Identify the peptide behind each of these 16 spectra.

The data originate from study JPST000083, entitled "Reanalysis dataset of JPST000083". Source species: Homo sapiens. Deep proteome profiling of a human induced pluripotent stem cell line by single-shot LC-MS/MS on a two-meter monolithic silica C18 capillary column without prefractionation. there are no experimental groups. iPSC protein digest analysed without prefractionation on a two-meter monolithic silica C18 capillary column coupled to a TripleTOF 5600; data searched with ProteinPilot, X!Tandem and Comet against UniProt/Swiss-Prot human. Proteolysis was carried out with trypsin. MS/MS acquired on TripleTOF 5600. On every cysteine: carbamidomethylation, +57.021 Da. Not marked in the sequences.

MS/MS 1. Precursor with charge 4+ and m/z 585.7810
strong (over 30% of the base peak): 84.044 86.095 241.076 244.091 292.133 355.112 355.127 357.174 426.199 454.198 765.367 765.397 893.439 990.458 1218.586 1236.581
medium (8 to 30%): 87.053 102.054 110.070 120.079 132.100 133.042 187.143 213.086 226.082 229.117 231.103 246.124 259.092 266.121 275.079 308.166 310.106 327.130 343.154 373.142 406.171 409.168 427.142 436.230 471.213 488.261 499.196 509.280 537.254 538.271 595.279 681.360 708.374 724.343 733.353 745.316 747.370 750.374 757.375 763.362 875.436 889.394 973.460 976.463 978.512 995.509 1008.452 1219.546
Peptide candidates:
1) EENVGLHQTLDQTLNELNCI 0.90
Modified residues: only the fixed ones | Bond coverage: 9 of 19
Fragment annotation: 132.100 [y(1) +I], 292.133 [y(2) +C], 406.171 [y(3) +N], 875.436 [y(7)], 976.463 [y(8) +T], 1219.546 [y(10) +DQ], 259.092 [b(2) +EE], 373.142 [b(3) +N], 1236.581 [b(11)], 733.353 [b(13)^2 +QT], 745.316 [y(6)-NH3], 355.127 [b(3)-H2O], 454.198 [b(4)-H2O], 990.458 [b(9)-H2O], 1218.586 [b(11)-H2O], 724.343 [b(13)-H2O^2], 102.054 [a(1)], 357.174 [int(LDQ)], 436.230 [int(GLHQ)], 84.044 [imm. E-H2O], 86.095 [imm. L/I], 110.070 [imm. H], 133.042 [imm. C(cam)]

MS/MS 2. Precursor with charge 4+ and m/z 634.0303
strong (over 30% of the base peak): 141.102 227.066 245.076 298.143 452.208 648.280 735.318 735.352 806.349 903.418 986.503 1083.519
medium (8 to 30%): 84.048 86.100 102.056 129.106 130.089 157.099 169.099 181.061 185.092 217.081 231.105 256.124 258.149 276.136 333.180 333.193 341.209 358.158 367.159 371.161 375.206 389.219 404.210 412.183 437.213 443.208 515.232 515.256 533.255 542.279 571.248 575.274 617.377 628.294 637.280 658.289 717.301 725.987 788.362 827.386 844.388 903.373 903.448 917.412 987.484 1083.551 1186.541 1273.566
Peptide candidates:
1) EDLPAENGETKTEESPASDEAGEK 0.90
Modified residues: none | Bond coverage: 9 of 23
Fragment annotation: 333.180 [y(3) +GEK], 404.210 [y(4) +A], 533.255 [y(5) +E], 648.280 [y(6) +D], 735.318 [y(7) +S], 806.349 [y(8) +A], 903.418 [y(9) +P], 452.208 [y(9)^2], 725.987 [y(21)^3], 245.076 [b(2) +ED], 358.158 [b(3) +L], 130.089 [y(1)-NH3], 258.149 [y(2)-H2O], 515.256 [y(5)-H2O], 717.301 [y(7)-H2O], 443.208 [y(9)-H2O^2], 227.066 [b(2)-H2O], 637.280 [b(6)-H2O], 102.056 [a(1)], 217.081 [a(2)], 185.092 [int(SP)], 412.183 [int(PAEN)]

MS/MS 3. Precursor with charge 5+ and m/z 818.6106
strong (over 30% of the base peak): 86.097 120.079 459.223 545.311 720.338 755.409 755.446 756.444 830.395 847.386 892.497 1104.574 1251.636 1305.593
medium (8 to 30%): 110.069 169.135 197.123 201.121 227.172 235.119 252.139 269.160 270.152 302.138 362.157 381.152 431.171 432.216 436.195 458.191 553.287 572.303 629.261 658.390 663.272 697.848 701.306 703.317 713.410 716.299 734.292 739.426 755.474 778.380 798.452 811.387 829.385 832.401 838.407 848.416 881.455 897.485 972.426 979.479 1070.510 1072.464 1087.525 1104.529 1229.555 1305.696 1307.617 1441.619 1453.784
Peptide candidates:
1) QAFQGDSIPVFDLLILGVGPDGHTCSLFPDHPLLQER 0.90
Modified residues: only the fixed ones | Bond coverage: 9 of 36
Fragment annotation: 432.216 [y(3) +QER], 545.311 [y(4) +L], 658.390 [y(5) +L], 755.446 [y(6) +P], 892.497 [y(7) +H], 1104.574 [y(9) +PD], 1251.636 [y(10) +F], 847.386 [b(8)], 1305.593 [b(12)], 848.416 [y(14)-NH3^2], 629.261 [b(6)-H2O], 716.299 [b(7)-H2O], 829.385 [b(8)-H2O], 459.223 [int(PVFD)], 572.303 [int(PVFDL)], 86.097 [imm. L/I], 110.069 [imm. H], 120.079 [imm. F]

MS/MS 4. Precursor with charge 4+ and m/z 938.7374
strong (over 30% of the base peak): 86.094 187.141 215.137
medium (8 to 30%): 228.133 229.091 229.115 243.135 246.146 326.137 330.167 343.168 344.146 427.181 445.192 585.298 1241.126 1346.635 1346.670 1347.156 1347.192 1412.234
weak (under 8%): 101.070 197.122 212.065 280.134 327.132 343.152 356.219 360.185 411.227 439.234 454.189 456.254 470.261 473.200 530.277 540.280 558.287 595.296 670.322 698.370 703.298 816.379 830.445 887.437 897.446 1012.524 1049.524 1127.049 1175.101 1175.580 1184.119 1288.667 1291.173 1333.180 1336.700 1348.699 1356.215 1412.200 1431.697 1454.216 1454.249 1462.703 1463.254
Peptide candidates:
1) TIDDLEETLASAKEENVEIHQTLDQTLLELNNL 0.90
Modified residues: none | Bond coverage: 8 of 32
Fragment annotation: 246.146 [y(2) +NL], 360.185 [y(3) +N], 215.137 [b(2) +TI], 330.167 [b(3) +D], 445.192 [b(4) +D], 558.287 [b(5) +L], 1412.200 [b(25)^2], 1462.703 [b(26)^2 +T], 228.133 [y(2)-H2O], 229.115 [y(2)-NH3], 343.168 [y(3)-NH3], 456.254 [y(4)-NH3], 585.298 [y(5)-NH3], 698.370 [y(6)-NH3], 427.181 [b(4)-H2O], 1454.216 [b(26)-NH3^2], 187.141 [a(2)], 243.135 [int(LE)], 344.146 [int(IDD)], 356.219 [int(LLE)], 470.261 [int(LELN)], 86.094 [imm. L/I], 101.070 [imm. Q]

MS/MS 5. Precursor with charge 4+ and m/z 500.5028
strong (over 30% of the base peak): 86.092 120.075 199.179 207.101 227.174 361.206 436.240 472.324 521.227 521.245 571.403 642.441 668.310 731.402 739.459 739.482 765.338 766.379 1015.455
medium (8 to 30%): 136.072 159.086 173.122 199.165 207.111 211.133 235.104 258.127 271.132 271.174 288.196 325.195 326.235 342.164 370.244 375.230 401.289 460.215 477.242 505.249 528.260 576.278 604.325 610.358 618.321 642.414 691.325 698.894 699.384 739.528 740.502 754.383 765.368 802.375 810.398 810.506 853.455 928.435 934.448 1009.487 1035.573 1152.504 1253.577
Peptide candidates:
1) LLVATTFTHSYPFCWR 0.90
Modified residues: only the fixed ones | Bond coverage: 6 of 15
Fragment annotation: 521.227 [y(3) +CWR], 668.310 [y(4) +F], 765.338 [y(5) +P], 1015.455 [y(7) +SY], 1152.504 [y(8) +H], 227.174 [b(2) +LL], 934.448 [y(15)-H2O^2], 199.179 [a(2)]

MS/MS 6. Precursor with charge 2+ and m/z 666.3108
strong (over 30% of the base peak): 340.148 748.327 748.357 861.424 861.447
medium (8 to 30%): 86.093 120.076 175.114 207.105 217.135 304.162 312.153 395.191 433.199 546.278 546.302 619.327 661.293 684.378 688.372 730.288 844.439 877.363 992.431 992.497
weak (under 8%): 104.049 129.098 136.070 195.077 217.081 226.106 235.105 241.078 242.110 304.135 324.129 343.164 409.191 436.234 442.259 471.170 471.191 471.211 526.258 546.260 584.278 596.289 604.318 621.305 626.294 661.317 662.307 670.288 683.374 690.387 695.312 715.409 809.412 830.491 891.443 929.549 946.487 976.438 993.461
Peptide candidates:
1) (pyro)-QEVMISDLEER 0.99
Modified residues: cyclisation to pyroglutamate on the N-terminus | Bond coverage: 8 of 10
Fragment annotation: 304.162 [y(2) +ER], 433.199 [y(3) +E], 546.278 [y(4) +L], 661.317 [y(5) +D], 748.357 [y(6) +S], 861.424 [y(7) +I], 241.078 [b(2) +(pyro)-QE], 340.148 [b(3) +V], 471.191 [b(4) +M], 584.278 [b(5) +I], 312.153 [a(3)]

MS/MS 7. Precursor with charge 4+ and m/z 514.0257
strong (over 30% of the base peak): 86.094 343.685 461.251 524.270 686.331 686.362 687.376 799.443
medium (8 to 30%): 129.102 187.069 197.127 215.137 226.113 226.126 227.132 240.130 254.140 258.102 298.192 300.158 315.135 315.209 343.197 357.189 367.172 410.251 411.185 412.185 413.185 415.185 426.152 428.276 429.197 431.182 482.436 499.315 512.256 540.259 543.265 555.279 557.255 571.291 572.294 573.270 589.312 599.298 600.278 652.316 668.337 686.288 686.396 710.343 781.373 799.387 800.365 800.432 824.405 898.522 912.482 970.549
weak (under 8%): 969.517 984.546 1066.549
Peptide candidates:
1) EIADLGEALATAVIPQWQK 0.99
Modified residues: none | Bond coverage: 9 of 18
Fragment annotation: 461.251 [y(3) +WQK], 589.312 [y(4) +Q], 686.362 [y(5) +P], 343.685 [y(5)^2], 799.443 [y(6) +I], 898.522 [y(7) +V], 429.197 [b(4)], 599.298 [b(6) +LG], 799.387 [b(8) +EA], 912.482 [b(9) +L], 129.102 [y(1)-H2O], 572.294 [y(4)-NH3], 411.185 [b(4)-H2O], 524.270 [b(5)-H2O], 710.343 [b(7)-H2O], 781.373 [b(8)-H2O], 1066.549 [b(11)-H2O], 215.137 [a(2)], 300.158 [int(IAD)], 343.197 [int(ATAV)], 415.185 [int(DLGE)], 540.259 [int(PQWQ)], 86.094 [imm. L/I]

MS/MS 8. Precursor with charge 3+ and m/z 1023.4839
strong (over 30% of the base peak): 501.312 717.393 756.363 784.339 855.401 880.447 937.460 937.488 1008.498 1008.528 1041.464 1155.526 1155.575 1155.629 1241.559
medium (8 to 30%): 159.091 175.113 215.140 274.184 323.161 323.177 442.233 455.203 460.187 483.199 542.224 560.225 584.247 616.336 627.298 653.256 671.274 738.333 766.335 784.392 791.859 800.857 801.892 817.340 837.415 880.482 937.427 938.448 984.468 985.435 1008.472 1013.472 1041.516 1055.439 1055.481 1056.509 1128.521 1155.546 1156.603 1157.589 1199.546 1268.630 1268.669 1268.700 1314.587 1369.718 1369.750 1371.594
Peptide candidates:
1) AEPPQCTSLAWSADGQTLFAGYTDNLVR 0.90
Modified residues: only the fixed ones | Bond coverage: 13 of 27
Fragment annotation: 274.184 [y(2) +VR], 501.312 [y(4) +NL], 616.336 [y(5) +D], 717.393 [y(6) +T], 880.447 [y(7) +Y], 937.460 [y(8) +G], 1008.498 [y(9) +A], 1155.575 [y(10) +F], 1268.669 [y(11) +L], 1369.718 [y(12) +T], 784.339 [b(7)], 1055.481 [b(10) +SLA], 1241.559 [b(11) +W], 483.199 [int(PPQC)], 584.247 [int(PPQCT)], 671.274 [int(PPQCTS)], 159.091 [imm. W]

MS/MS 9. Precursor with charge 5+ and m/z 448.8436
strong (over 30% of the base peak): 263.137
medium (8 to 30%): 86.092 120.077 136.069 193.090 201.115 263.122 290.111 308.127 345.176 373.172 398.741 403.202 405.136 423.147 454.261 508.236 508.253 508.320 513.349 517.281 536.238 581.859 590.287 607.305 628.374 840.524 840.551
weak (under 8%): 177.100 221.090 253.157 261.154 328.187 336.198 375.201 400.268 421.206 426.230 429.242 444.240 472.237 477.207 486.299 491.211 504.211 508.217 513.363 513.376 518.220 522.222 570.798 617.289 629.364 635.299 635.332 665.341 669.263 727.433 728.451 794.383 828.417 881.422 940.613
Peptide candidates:
1) GYSLVSGGTDNHLVLVDLRPK 0.90
Modified residues: none | Bond coverage: 9 of 20
Fragment annotation: 400.268 [y(3) +RPK], 513.349 [y(4) +L], 628.374 [y(5) +D], 727.433 [y(6) +V], 840.524 [y(7) +L], 221.090 [b(2) +GY], 308.127 [b(3) +S], 421.206 [b(4) +L], 607.305 [b(6) +VS], 290.111 [b(3)-H2O], 403.202 [b(4)-H2O], 328.187 [int(LVD)]

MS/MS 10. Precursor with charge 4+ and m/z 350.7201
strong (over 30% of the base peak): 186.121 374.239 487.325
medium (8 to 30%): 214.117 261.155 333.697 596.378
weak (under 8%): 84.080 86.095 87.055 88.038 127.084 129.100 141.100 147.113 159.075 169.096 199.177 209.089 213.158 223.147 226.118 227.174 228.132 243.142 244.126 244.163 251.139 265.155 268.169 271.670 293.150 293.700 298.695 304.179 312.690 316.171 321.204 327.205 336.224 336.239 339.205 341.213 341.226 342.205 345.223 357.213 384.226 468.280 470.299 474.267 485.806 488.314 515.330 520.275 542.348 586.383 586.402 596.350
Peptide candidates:
1) VNVNLLIFLLNK 0.90
Modified residues: none | Bond coverage: 5 of 11
Fragment annotation: 147.113 [y(1) +K], 261.155 [y(2) +N], 374.239 [y(3) +L], 487.325 [y(4) +L], 244.163 [y(4)^2], 214.117 [b(2) +VN], 129.100 [y(1)-H2O], 243.142 [y(2)-H2O], 244.126 [y(2)-NH3], 357.213 [y(3)-NH3], 470.299 [y(4)-NH3], 186.121 [a(2)], 227.174 [int(LL)], 228.132 [int(NL)], 84.080 [imm. K-NH3], 86.095 [imm. L/I], 87.055 [imm. N]

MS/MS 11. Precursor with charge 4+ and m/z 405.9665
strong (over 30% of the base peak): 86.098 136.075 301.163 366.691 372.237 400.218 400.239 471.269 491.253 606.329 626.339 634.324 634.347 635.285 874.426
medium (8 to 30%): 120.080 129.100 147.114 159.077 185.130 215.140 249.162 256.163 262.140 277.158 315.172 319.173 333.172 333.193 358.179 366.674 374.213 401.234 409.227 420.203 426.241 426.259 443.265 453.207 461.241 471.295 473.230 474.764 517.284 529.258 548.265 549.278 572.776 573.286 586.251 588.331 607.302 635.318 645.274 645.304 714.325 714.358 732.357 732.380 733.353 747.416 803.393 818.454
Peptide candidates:
1) RSGVAYIAAPSGSAADK 0.99
Modified residues: none | Bond coverage: 11 of 16
Fragment annotation: 147.114 [y(1) +K], 262.140 [y(2) +D], 333.172 [y(3) +A], 491.253 [y(5) +SA], 548.265 [y(6) +G], 732.357 [y(8) +PS], 366.674 [y(8)^2], 803.393 [y(9) +A], 874.426 [y(10) +A], 301.163 [b(3) +RSG], 471.269 [b(5) +VA], 634.324 [b(6) +Y], 747.416 [b(7) +I], 374.213 [b(7)^2], 818.454 [b(8) +A], 315.172 [y(3)-H2O], 473.230 [y(5)-H2O], 86.098 [imm. L/I], 136.075 [imm. Y]

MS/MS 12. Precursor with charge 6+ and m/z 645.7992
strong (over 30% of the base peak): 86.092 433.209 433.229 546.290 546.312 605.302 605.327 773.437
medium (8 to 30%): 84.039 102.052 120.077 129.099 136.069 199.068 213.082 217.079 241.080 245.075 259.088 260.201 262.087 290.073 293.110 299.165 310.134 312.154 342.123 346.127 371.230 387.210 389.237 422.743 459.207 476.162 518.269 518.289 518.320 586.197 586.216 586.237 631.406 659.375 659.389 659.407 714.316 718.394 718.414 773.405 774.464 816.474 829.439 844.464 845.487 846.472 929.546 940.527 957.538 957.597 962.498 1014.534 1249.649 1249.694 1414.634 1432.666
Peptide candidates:
1) RFEIINAIYEPTEEECEWKPDEEDEISEELK 0.90
Modified residues: only the fixed ones | Bond coverage: 11 of 30
Fragment annotation: 260.201 [y(2) +LK], 389.237 [y(3) +E], 518.289 [y(4) +E], 605.302 [y(5) +S], 718.394 [y(6) +I], 546.312 [b(4)], 659.389 [b(5) +I], 773.437 [b(6) +N], 844.464 [b(7) +A], 422.743 [b(7)^2], 957.538 [b(8) +I], 1249.649 [b(10) +YE], 371.230 [y(3)-H2O], 829.439 [y(7)-H2O], 1414.634 [y(12)-H2O], 940.527 [b(8)-NH3], 816.474 [a(7)], 346.127 [int(SEE)], 459.207 [int(EISE)], 476.162 [int(CEW)], 586.197 [int(PDEED)], 586.237 [int(PTEEE)]

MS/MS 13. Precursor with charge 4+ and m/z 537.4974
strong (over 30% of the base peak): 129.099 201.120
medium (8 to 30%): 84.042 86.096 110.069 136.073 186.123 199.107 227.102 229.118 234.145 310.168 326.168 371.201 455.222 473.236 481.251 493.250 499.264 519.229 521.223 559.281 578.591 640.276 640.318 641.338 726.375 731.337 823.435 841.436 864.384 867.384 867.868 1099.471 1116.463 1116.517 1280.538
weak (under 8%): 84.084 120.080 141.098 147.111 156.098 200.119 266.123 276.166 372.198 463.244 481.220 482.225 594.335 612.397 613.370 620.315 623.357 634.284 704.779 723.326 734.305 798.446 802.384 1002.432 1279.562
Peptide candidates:
1) DIGKPEVEYDCDNLQHSK 0.99
Modified residues: only the fixed ones | Bond coverage: 10 of 17
Fragment annotation: 147.111 [y(1) +K], 234.145 [y(2) +S], 371.201 [y(3) +H], 499.264 [y(4) +Q], 726.375 [y(6) +NL], 1116.463 [y(9) +DCD], 1279.562 [y(10) +Y], 640.276 [y(10)^2], 867.384 [y(14)^2], 578.591 [y(14)^3], 229.118 [b(2) +DI], 640.318 [b(6)], 481.251 [y(4)-H2O], 594.335 [y(5)-H2O], 199.107 [b(4)-NH3^2], 201.120 [a(2)], 186.123 [int(GK)], 227.102 [int(PE)], 266.123 [int(QH)], 326.168 [int(PEV)], 493.250 [int(NLQH)], 521.223 [int(EVEY)], 86.096 [imm. L/I], 110.069 [imm. H], 136.073 [imm. Y]

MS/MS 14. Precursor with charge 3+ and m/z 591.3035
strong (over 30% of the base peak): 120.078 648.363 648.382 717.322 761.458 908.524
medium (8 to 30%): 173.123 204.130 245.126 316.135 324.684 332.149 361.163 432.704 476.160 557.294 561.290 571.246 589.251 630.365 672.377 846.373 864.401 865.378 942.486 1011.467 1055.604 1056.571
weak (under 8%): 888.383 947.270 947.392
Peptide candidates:
1) CDISLQFFLPFSLGK 0.90
Modified residues: only the fixed ones | Bond coverage: 4 of 14
Fragment annotation: 648.363 [y(6)], 324.684 [y(6)^2], 761.458 [y(7) +L], 908.524 [y(8) +F], 1055.604 [y(9) +F], 717.322 [b(6)], 864.401 [b(7) +F], 1011.467 [b(8) +F], 630.365 [y(6)-H2O], 571.246 [b(5)-H2O], 846.373 [b(7)-H2O], 120.078 [imm. F]

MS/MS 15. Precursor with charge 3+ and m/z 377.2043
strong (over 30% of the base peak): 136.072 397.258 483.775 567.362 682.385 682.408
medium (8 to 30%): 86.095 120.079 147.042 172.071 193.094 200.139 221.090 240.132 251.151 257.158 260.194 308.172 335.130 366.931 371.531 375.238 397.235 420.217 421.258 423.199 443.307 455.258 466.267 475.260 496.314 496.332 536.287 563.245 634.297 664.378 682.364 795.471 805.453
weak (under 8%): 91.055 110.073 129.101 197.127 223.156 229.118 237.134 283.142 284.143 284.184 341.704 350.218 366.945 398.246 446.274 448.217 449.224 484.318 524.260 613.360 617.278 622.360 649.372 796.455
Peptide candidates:
1) YGNIDAVHLK 0.99
Modified residues: none | Bond coverage: 8 of 9
Fragment annotation: 260.194 [y(2) +LK], 397.258 [y(3) +H], 496.332 [y(4) +V], 567.362 [y(5) +A], 284.184 [y(5)^2], 682.385 [y(6) +D], 341.704 [y(6)^2], 795.471 [y(7) +I], 398.246 [y(7)^2], 455.258 [y(8)^2 +N], 483.775 [y(9)^2 +G], 221.090 [b(2) +YG], 335.130 [b(3) +N], 448.217 [b(4) +I], 563.245 [b(5) +D], 129.101 [y(1)-H2O], 664.378 [y(6)-H2O], 475.260 [y(9)-NH3^2], 193.094 [a(2)], 371.531 [p-NH3^3], 172.071 [int(GN)], 223.156 [int(HL-CO)], 229.118 [int(ID)], 237.134 [int(VH)], 251.151 [int(HL)], 308.172 [int(AVH)], 350.218 [int(VHL)], 421.258 [int(AVHL)], 423.199 [int(DAVH)], 86.095 [imm. L/I], 110.073 [imm. H]

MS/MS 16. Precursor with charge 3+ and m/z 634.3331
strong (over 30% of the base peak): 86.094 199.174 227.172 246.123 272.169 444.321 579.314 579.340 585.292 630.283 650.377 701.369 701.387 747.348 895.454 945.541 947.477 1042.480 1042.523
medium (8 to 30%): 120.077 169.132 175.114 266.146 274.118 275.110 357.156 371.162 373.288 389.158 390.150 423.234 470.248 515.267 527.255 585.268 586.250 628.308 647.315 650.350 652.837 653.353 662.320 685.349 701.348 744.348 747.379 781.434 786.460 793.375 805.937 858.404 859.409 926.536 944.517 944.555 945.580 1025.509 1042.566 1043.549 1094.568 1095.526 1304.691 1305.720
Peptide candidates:
1) CLPVCIDVGTDNIALLK 0.90
Modified residues: only the fixed ones | Bond coverage: 8 of 16
Fragment annotation: 373.288 [y(3) +LLK], 444.321 [y(4) +A], 786.460 [y(7) +DNI], 944.555 [y(9) +GT], 274.118 [b(2) +CL], 470.248 [b(4) +PV], 630.283 [b(5) +C], 858.404 [b(7) +ID], 926.536 [y(9)-H2O], 805.937 [y(15)-NH3^2], 246.123 [a(2)], 86.094 [imm. L/I]